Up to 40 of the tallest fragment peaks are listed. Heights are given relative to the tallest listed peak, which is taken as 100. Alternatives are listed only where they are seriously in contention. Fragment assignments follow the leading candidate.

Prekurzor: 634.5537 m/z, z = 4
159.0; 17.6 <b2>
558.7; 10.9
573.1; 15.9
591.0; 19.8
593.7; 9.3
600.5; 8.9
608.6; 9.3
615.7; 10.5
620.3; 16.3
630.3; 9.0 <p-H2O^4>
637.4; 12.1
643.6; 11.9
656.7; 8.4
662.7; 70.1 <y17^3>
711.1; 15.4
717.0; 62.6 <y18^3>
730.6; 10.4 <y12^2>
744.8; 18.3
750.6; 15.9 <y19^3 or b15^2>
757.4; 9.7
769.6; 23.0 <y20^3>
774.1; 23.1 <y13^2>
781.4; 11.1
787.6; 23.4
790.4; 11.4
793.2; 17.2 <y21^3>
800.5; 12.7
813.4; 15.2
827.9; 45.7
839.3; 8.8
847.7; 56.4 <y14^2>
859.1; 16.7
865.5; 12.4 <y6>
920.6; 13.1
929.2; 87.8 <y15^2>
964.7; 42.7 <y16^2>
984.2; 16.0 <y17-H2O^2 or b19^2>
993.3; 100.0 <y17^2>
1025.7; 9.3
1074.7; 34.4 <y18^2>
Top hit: SAAGTYGAYFSRPGNGIC(+57.02)HQVH(+57.02)K [0.40]; or SAAGTYGAYFSRPGNGIC(+57.02)H(+57.02)QVHK [0.30]; or anything else [0.30]
Neutral mass: 2534.186 Da

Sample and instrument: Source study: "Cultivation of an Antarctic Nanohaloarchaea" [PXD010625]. Sample conditions: run type: fraction series; organism: Candidatus Nanohaloarchaeum antarcticus with Halorubrum lacusprofundi (enrichment co-culture); material: cells (whole cell protein extract); extract: SDS-PAGE gel slice, in-gel trypsin digest; fraction: gel slice 95-175 kDa. The sample was digested using trypsin. Instrument used: Orbitrap Fusion Lumos. Fragment masses are of low resolution, good to about 0.5 m/z.